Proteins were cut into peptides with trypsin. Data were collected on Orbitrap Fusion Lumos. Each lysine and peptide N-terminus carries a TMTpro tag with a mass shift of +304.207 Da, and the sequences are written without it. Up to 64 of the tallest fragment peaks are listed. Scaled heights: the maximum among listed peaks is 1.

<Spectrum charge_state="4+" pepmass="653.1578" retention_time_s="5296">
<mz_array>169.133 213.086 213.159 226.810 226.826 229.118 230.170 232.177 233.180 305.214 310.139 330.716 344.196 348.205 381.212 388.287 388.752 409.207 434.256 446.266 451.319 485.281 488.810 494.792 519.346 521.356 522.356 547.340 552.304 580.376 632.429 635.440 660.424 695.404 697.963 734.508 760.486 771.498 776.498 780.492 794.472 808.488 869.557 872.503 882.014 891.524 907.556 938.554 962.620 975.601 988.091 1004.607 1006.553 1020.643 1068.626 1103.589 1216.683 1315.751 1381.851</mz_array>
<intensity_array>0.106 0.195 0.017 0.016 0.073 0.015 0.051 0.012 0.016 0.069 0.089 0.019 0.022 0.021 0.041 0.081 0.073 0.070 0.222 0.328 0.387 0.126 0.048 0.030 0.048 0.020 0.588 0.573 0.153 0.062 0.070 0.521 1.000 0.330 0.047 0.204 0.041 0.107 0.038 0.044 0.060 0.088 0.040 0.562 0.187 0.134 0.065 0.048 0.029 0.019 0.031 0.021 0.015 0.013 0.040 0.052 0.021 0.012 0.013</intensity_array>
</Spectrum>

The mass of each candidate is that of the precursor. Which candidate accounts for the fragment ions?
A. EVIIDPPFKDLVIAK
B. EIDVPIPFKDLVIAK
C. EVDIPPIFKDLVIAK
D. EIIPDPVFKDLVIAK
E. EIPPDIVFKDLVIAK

Answer: D (EIIPDPVFKDLVIAK). How many b and y ions does each candidate match? 12 for A, 13 for B, 12 for C, 17 for D and 13 for E.

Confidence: firm
Peak identities:
213.086	PD internal
213.159	LV internal
229.118	DL internal
305.214	intact tag
310.139	PDP internal
344.196	PVF internal
409.207	PDPV internal
434.256	b1
451.319	y1
519.346	a2
522.356	y2
547.340	b2
580.376	FK internal
632.429	a3
635.440	y3
660.424	b3
695.404	FKD internal
697.963	y7^2
734.508	y4
760.486	KDLV internal
771.498	y8^2
776.498	PVFK internal
794.472	VFKD internal
808.488	FKDL internal
869.557	y10^2
872.503	b5
882.014	b10^2
891.524	PVFKD internal
938.554	b11^2
962.620	y6
975.601	y12^2
988.091	b12^2
1004.607	PVFKDL internal
1068.626	b7